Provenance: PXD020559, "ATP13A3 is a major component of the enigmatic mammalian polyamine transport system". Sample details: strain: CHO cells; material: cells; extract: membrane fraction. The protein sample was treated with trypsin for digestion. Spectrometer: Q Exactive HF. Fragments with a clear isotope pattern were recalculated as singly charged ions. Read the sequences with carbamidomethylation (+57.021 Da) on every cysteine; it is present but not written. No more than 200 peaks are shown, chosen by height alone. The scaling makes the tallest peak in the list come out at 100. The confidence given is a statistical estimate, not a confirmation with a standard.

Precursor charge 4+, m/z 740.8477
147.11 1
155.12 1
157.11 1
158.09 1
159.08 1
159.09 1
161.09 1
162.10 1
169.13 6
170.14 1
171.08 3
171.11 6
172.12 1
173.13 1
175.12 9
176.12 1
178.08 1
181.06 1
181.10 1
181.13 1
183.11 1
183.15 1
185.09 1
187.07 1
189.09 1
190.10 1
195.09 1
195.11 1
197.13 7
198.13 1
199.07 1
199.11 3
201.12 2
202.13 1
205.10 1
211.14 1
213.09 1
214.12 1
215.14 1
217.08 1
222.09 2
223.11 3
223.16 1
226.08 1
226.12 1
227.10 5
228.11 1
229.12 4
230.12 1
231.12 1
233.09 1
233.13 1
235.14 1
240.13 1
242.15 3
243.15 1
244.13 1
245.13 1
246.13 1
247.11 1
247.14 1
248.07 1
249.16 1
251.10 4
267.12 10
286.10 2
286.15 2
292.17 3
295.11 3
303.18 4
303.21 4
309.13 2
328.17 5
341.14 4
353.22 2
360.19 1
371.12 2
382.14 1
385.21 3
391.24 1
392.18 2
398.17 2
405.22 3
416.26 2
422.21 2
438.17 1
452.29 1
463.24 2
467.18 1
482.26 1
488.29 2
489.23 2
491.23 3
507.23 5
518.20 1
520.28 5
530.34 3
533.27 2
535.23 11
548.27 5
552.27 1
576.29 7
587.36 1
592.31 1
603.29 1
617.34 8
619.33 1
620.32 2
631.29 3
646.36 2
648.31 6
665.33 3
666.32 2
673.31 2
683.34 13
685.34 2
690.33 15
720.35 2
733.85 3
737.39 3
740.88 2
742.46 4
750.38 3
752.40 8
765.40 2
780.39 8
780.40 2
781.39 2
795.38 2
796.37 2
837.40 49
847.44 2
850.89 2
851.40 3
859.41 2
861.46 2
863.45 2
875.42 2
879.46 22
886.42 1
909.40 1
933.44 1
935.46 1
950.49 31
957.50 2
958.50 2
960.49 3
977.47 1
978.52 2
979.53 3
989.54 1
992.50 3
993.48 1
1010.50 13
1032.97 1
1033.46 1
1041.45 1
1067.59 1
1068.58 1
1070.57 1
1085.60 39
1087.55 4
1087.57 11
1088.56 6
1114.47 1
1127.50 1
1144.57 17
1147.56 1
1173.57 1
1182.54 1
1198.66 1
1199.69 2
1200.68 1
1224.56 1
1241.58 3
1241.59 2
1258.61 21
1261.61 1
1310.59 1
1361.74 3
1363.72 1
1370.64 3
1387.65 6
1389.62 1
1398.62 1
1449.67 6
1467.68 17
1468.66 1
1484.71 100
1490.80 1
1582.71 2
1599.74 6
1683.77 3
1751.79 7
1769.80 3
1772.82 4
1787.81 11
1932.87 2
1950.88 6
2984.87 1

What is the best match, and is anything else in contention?
1. YKVEYPVMYSTDPENGHIFNCIQR [0.99]

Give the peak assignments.
mz,ion
157.11,y1-H2O
158.09,y1-NH3
161.09,int(ST-CO)
169.13,int(PV-CO)
170.14,int(PV-CO) M+1
171.08,int(ST-H2O)
175.12,y1
176.12,y1 M+1
185.09,int(DP-CO)
189.09,int(ST)
195.09,int(GH)
197.13,int(PV)
198.13,int(PV) M+1
199.07,int(TD-H2O)
199.11,int(PE-CO)
201.12,int(VE-CO)
202.13,int(VE-CO) M+1
213.09,int(DP)
217.08,int(TD)
223.11,int(YS-CO)
227.10,int(PE)
228.11,int(PE) M+1
229.12,int(VE)
230.12,int(VE) M+1
231.12,int(VM)
233.09,int(YS-H2O)
242.15,int(IQ)
243.15,int(IQ) M+1
251.10,int(YS)
267.12,int(MY-CO)
286.15,y2-NH3
292.17,b2
295.11,int(MY)
303.18,y2
309.13,int(NGH)
341.14,int(PEN)
360.19,int(YPV)
382.14,int(MYS)
392.18,int(VEY)
398.17,int(PENG)
416.26,y3
422.21,int(NGHI)
438.17,int(ENGH)
467.18,int(YSTD)
491.23,int(YPVM)
520.28,b4
535.23,int(PENGH)
576.29,y4
648.31,int(PENGHI)
665.33,b5-H2O
673.31,y5-NH3
683.34,b5
690.33,y5
733.85,y12-H2O 2+
752.40,a6
780.39,b6
837.40,y6
850.89,y14 2+
851.40,y14 2+ M+1
861.46,b7-H2O
879.46,b7
950.49,y7
992.50,b8-H2O
993.48,b8-NH3
1010.50,b8
1087.55,y8
1127.50,b19-NH3 2+
1144.57,y9
1173.57,b9
1241.58,y10-NH3
1258.61,y10
1387.65,y11
1467.68,y12-NH3
1484.71,y12
1582.71,y13-NH3
1599.74,y13
1683.77,y14-NH3
1769.80,y15-H2O
1787.81,y15
1932.87,y16-H2O
1950.88,y16